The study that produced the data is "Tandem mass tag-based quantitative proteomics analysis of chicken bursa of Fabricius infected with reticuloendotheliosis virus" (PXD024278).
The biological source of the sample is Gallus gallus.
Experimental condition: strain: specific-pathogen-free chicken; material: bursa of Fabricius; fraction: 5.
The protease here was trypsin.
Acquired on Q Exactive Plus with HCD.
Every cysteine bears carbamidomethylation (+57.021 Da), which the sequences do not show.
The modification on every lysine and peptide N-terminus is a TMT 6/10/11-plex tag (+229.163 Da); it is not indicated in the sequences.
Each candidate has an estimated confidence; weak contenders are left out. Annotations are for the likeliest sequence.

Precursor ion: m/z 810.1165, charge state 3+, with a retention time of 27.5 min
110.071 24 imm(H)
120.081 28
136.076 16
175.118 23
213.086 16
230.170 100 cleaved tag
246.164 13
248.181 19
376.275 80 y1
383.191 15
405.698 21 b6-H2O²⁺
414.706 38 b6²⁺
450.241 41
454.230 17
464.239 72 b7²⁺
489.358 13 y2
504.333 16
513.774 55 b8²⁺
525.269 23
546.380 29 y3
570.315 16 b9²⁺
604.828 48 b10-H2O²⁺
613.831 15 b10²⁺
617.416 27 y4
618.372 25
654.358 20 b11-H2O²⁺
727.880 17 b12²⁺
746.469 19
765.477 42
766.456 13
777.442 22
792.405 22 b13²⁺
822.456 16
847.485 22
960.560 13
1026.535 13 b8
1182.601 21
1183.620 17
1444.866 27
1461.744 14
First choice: ESTHSGVVLSVEEVEAGLK 0.99
Mods: only the fixed ones | Calculated mass: 2427.3263 Da | Intensity explained: 56% | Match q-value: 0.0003 | From protein: Eukaryotic translation initiation factor 4E nuclear import factor 1 (EIF4ENIF1, A0A8V0ZTU2) | Measured neutral mass: 2427.328 Da | Order taken from the database: E1-G6, V11-E12, V14-E15